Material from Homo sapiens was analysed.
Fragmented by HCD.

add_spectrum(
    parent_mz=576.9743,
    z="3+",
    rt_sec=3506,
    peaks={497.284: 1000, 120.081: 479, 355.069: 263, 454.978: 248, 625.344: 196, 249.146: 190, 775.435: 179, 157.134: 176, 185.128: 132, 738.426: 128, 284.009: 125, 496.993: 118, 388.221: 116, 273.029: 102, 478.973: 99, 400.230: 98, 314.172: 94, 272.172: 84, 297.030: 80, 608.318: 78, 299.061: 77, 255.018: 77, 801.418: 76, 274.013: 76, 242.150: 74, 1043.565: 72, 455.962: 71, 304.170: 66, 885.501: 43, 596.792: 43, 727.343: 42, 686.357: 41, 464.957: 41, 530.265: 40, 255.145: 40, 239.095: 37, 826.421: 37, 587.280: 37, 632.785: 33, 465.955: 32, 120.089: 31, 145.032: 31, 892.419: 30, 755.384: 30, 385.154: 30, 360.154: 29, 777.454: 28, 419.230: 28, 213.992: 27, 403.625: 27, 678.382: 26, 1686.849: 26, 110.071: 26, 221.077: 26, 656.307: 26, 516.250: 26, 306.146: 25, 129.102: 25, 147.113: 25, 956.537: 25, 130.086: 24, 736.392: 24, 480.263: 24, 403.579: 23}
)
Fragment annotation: y2 (272.172); y4 (400.230); y5 (497.284); y5^2+ (249.146); y6 (625.344); y7 (738.426); y8 (885.501); y9 (956.537); y10 (1043.565); b2 (185.128); b3 (314.172); b5 (516.250); b6 (587.280); b7 (686.357); y2-17 (255.145); y5-17 (480.263); y6-17 (608.318); b8-18 (755.384); b9-18 (826.421); a2 (157.134); int. LQ (242.150); int. SAF (306.146); int. SAFL (419.230); imm. F (120.081)
Suggested sequence: ALEMAAVSAFLQPGAPR [almost certain]
Formula: C77H125N21O22S
Calculated monoisotopic mass: 1727.9029 Da
Mass error: -1.0 ppm
Explained intensity: 56%
Protein: Trafficking protein particle complex subunit 8 (TRAPPC8, Q9Y2L5)
Location: 462-478
Species: Homo sapiens